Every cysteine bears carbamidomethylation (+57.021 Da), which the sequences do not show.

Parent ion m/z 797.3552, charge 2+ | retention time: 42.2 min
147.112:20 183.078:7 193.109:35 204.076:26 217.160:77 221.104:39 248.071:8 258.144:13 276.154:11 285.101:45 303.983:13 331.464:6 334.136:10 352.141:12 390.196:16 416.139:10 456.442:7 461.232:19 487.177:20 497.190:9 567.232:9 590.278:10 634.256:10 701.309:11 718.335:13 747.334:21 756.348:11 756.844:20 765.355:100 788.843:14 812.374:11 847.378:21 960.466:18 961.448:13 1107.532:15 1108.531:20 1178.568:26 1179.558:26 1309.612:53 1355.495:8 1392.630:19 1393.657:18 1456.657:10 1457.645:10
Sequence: HM[+15.9949]MAFIEQEANEK
Estimated confidence: very strong, 99%
Error: -0.3 ppm; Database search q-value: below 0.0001; Order not shown by the fragments: none
What each peak is:
147.112 20 y1
183.078 7 unknown
193.109 35 unknown
204.076 26 unknown
217.160 77 unknown
221.104 39 b2-CH4SO
248.071 8 unknown
258.144 13 y2-H2O
276.154 11 y2
285.101 45 b2
303.983 13 unknown
331.464 6 unknown
334.136 10 unknown
352.141 12 b3-CH4SO
390.196 16 y3
416.139 10 b3
456.442 7 unknown
461.232 19 y4
487.177 20 b4
497.190 9 internal-M[+15.9949]MAF
567.232 9 b9^2
590.278 10 y5
634.256 10 b5
701.309 11 y6-NH3
718.335 13 y6
747.334 21 b6
756.348 11 unknown
756.844 20 unknown
765.355 100 precursor-CH4SO^2
788.843 14 precursor-NH3^2
812.374 11 b7-CH4SO
847.378 21 y7
960.466 18 y8
961.448 13 unknown
1107.532 15 y9
1108.531 20 y9+i
1178.568 26 y10
1179.558 26 unknown
1309.612 53 y11
1355.495 8 unknown
1392.630 19 unknown
1393.657 18 unknown
1456.657 10 y12
1457.645 10 unknown

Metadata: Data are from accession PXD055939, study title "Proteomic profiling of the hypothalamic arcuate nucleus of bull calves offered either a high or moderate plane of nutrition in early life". The sample analysed here came from Bos taurus. Recorded for this sample: material: hypothalamic arcuate nucleus. The proteins underwent trypsin digestion. Fragmentation by HCD; spectra measured on Q Exactive HF.